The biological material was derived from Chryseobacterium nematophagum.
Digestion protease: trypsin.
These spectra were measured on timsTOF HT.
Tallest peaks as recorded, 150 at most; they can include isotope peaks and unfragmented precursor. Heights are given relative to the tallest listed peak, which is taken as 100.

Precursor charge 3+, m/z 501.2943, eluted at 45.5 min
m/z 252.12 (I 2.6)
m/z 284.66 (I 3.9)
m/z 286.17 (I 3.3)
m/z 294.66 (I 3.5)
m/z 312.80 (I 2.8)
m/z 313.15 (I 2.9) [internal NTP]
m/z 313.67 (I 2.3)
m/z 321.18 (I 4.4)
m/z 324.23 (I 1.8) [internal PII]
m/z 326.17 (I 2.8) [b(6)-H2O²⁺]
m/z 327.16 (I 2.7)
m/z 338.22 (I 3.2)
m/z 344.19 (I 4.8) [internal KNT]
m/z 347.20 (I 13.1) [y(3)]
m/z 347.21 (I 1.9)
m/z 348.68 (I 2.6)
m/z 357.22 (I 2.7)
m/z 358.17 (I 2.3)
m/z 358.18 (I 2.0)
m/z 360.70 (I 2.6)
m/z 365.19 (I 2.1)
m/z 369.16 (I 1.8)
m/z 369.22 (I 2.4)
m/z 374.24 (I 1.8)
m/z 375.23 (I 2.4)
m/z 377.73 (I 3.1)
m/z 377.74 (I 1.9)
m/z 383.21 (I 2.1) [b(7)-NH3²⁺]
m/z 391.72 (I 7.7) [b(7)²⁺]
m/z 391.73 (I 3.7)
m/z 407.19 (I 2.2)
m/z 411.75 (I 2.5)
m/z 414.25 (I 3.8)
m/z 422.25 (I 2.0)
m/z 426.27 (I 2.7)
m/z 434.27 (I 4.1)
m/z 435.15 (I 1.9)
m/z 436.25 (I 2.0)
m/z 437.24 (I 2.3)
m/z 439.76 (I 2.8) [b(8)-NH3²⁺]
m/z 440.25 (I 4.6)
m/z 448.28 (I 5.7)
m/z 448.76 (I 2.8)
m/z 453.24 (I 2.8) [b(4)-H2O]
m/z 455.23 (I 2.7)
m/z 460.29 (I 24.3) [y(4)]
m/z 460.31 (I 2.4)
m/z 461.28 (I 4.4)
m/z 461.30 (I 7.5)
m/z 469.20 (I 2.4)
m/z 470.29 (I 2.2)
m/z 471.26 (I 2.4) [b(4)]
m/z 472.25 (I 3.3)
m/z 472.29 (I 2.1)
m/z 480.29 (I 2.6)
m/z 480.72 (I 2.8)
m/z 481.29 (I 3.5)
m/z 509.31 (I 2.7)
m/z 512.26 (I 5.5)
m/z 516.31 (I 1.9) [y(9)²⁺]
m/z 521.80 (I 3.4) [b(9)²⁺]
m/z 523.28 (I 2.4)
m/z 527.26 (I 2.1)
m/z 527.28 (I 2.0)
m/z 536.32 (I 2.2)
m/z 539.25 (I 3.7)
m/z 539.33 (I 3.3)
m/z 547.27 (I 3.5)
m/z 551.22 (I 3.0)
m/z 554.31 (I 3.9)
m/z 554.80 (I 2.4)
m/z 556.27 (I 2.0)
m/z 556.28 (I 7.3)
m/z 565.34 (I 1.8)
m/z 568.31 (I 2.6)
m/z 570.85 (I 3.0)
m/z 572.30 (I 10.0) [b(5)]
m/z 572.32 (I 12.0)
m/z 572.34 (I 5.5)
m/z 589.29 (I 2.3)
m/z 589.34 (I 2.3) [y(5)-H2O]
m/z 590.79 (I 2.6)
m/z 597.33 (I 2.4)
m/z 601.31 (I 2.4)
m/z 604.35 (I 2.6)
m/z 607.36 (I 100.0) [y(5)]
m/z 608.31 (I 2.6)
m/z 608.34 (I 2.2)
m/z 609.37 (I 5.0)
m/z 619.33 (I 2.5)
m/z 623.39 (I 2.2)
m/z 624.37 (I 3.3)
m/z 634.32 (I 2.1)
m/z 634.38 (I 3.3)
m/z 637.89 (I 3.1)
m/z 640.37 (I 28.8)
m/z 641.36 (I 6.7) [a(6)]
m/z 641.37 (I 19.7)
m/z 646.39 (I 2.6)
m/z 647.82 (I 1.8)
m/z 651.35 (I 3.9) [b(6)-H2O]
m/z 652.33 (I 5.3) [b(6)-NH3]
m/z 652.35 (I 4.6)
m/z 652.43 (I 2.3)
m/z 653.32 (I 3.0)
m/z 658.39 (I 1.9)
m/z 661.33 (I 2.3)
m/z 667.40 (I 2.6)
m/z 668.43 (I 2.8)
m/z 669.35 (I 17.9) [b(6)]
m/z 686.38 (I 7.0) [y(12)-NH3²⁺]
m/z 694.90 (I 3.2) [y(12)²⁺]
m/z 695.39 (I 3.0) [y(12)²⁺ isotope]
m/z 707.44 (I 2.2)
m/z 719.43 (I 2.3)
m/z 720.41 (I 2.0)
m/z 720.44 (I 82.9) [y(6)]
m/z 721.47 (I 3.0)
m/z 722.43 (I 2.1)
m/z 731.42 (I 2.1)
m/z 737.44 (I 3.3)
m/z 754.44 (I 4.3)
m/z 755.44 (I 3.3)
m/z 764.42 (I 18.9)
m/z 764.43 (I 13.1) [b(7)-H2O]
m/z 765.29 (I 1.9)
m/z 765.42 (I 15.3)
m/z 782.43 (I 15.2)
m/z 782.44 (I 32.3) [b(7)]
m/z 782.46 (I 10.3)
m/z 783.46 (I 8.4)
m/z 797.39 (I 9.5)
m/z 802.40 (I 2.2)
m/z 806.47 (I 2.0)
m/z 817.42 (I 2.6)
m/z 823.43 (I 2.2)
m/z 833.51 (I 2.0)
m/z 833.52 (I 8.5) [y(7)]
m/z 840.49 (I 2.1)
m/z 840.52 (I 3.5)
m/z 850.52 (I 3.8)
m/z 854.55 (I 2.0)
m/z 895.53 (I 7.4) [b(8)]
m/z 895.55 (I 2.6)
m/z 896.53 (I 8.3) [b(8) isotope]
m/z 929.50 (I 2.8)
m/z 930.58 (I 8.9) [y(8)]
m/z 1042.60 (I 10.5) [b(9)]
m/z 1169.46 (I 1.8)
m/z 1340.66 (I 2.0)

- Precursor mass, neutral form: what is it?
  1500.861 Da, the result of (m/z minus 1.00728) times 3.

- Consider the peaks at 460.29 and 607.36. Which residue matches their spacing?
  Delta = 147.07; match: phenylalanine (F) (residue mass 147.07).

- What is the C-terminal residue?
  Arginine, written R.

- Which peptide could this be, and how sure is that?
  IDKNTPIIFLTAR
Conf.: 99%

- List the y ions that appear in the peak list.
  y3, y4, y5, y6, y7, y8, y9 and y12.